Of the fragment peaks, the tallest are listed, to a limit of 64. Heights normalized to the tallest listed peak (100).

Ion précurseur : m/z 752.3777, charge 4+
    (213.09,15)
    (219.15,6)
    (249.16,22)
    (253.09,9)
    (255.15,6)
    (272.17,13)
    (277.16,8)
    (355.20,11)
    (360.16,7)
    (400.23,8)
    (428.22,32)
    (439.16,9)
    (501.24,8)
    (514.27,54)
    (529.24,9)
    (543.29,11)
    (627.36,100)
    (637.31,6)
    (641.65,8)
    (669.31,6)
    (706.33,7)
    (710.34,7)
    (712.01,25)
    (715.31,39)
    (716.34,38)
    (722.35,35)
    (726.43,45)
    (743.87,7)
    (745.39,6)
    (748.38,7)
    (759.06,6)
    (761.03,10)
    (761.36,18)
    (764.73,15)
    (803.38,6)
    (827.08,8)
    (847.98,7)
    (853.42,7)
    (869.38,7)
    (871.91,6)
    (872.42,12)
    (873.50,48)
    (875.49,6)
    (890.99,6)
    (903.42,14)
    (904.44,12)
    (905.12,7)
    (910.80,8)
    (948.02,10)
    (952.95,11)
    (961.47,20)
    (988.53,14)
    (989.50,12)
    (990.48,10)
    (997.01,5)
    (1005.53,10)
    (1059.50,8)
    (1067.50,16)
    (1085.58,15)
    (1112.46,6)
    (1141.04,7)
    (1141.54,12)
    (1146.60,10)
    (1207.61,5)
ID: YLDHGEPGQDNSKRPLNPDFVLNQPR
ID confidence: 99%
Other candidates: -
Elemental formula: C131H200N40O42; Calculated mass: 3005.4744 Da; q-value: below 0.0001; Measured neutral mass: 3005.482 Da
Ions assigned:
213.09: internal PD
249.16: a2
253.09: internal DH
255.15: y2-NH3
272.17: y2
277.16: b2
360.16: internal PDF
400.23: y3
439.16: internal DHGE
501.24: a4
514.27: y4
529.24: b4
543.29: y9 2+
627.36: y5
712.01: b19 3+
715.31: b6
726.43: y6
761.03: b20 3+
761.36: b20 3+ iso1
764.73: y20 3+
869.38: b8
873.50: y7
890.99: y15 2+
904.44: b16 2+
948.02: y16 2+
952.95: b17-NH3 2+
961.47: b17 2+
988.53: y8
997.01: y17-NH3 2+
1005.53: y17 2+
1067.50: b19 2+
1085.58: y9
1112.46: b10
1141.04: b20 2+
1141.54: b20 2+ iso1
1146.60: y20 2+

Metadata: Species: Burkholderia sp. H5.7(2011). Conditions of this sample: strain: SRS-46; genome: SAMN08567954; material: cells; treatment: untreated (no uranium); dose: 0 µM uranium; time: 1 day; medium: 4 M medium with 0.04% yeast extract. The digesting enzyme was trypsin. The instrument was Q Exactive.